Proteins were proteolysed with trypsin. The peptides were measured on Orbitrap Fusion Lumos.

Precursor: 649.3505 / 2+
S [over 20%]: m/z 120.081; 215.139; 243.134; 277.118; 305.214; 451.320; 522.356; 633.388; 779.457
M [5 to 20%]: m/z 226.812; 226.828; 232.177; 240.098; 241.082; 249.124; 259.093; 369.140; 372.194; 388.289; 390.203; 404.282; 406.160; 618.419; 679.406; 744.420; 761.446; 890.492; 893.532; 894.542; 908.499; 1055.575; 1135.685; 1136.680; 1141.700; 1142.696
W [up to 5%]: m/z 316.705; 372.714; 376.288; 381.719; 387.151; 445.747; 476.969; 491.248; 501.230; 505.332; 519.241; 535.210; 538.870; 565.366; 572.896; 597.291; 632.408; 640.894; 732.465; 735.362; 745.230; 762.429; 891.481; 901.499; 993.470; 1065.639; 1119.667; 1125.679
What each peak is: y1 +K[TMTpro] 451.320, y2 +A 522.356, y4 +EQ 779.457, y5 +E 908.499, y6 +F 1055.575, b2 +EL 243.134, b3 +F 390.203, b4 +E 519.241, y2-NH3 505.332, y3-H2O 632.408, y3-NH3 633.388, y4-H2O 761.446, y4-NH3 762.429, y4-NH3++ 381.719, y5-H2O 890.492, y5-NH3 891.481, y5-H2O++ 445.747, b3-H2O 372.194, b4-H2O 501.230, a2 215.139, a4 491.248, int(EE-H2O) 241.082, int(FE-CO) 249.124, int(EE) 259.093, int(FE) 277.118, int(EEQ-H2O) 369.140, int(EEQ) 387.151, int(FEE) 406.160, F immonium 120.081, intact tag 305.214
Match: ELFEEQAK[TMTpro]
Conf.: 98%
Modifications: a TMTpro tag on K8
Elemental formula: C52[13C]7H93N11[15N]2O19
Theoretical neutral mass: 1296.6886 Da
Explained intensity: 75%
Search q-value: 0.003
Order not fixed by the main ion series: E1-L2, E5-Q6